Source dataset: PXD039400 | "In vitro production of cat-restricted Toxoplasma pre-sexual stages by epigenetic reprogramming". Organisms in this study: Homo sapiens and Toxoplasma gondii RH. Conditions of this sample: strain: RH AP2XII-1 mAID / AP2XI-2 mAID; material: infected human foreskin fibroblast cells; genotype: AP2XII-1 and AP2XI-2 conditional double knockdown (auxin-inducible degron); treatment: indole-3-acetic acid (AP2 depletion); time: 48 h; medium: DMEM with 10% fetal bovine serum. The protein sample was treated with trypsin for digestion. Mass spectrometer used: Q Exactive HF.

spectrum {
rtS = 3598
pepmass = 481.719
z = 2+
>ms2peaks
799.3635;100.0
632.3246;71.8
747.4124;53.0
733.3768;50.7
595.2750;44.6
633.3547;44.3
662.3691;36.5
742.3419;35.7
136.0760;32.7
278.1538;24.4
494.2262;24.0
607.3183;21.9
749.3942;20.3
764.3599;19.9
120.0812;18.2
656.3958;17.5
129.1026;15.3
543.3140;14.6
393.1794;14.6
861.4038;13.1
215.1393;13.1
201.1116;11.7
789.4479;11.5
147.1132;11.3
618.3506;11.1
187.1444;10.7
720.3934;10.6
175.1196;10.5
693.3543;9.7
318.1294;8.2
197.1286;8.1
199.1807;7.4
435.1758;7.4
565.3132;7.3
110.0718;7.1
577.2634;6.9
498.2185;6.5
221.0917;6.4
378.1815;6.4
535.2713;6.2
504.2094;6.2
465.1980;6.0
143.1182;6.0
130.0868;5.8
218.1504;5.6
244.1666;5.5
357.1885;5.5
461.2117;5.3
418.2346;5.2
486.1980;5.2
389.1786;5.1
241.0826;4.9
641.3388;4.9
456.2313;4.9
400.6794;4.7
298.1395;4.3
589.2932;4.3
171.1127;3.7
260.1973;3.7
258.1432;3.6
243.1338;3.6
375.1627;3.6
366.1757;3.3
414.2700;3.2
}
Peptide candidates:
  YGFTTDMK, probability 99%
Modified residues: none
Chemical formula: C43H63N9O14S
Intensity explained: 37%
Backbone bonds with an ion: 7 of 7
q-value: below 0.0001
Protein's organism: Toxoplasma gondii
Annotated peaks: 147.1132 y1, 278.1538 y2, 393.1794 y3, 494.2262 y4, 595.2750 y5, 298.1395 y5++, 742.3419 y6, 799.3635 y7, 221.0917 b2, 129.1026 y1-H2O, 130.0868 y1-NH3, 577.2634 y5-H2O, 318.1294 int(TTD), 465.1980 int(FTTD), 120.0812 immonium F, 136.0760 immonium Y